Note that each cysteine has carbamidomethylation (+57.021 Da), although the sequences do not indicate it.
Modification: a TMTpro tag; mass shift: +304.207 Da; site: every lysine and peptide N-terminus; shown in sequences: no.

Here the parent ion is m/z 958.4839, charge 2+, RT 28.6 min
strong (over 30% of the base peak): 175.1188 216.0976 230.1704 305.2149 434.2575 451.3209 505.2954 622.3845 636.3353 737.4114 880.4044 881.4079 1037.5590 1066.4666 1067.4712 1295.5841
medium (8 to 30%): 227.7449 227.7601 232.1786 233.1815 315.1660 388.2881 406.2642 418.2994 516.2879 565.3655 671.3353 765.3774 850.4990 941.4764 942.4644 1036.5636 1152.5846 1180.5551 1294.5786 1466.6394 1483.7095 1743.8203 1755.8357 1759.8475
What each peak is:
| m/z | ion |
|---|---|
| 434.2575 | b1 |
| 622.3845 | y3 |
| 451.3209 | y1 |
| 305.2149 | cleaved tag |
| 881.4079 | b5 isotope |
| 505.2954 | b2 |
| 880.4044 | b5 |
| 1067.4712 | b7 isotope |
| 1066.4666 | b7 |
| 737.4114 | y4 |
| 1295.5841 | b9 isotope |
| 636.3353 | b3 |
| 1294.5786 | b9 |
| 765.3774 | b4 |
| 1036.5636 | y7 |
| 850.4990 | y5 |
| 406.2642 | a1 |
| 565.3655 | y2 |
Peptide call: EAMEDGEIDGNK [99%]
Elemental formula: C67[13C]14H132N16[15N]4O30S; Calculated monoisotopic mass: 1914.9490 Da; Mass error: +2.2 ppm; Intensity explained: 61%; Bond coverage: 10 of 11; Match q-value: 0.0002; From protein: Nucleolin (NCL, P19338); Protein's organism: Homo sapiens; Measured neutral mass: 1914.953 Da; Order not fixed by the main ion series: G6-E7

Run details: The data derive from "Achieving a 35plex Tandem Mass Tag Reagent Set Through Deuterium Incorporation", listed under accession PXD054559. Sample organism: Homo sapiens. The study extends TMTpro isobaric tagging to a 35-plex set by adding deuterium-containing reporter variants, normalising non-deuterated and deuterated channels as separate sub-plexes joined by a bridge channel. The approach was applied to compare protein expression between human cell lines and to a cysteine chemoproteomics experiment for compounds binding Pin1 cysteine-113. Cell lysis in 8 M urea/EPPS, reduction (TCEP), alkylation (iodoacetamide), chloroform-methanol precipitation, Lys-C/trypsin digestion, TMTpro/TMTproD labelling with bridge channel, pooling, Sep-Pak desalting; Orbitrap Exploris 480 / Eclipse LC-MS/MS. Sample conditions: material: cells. The digesting enzyme was trypsin. Fragmentation was done with HCD.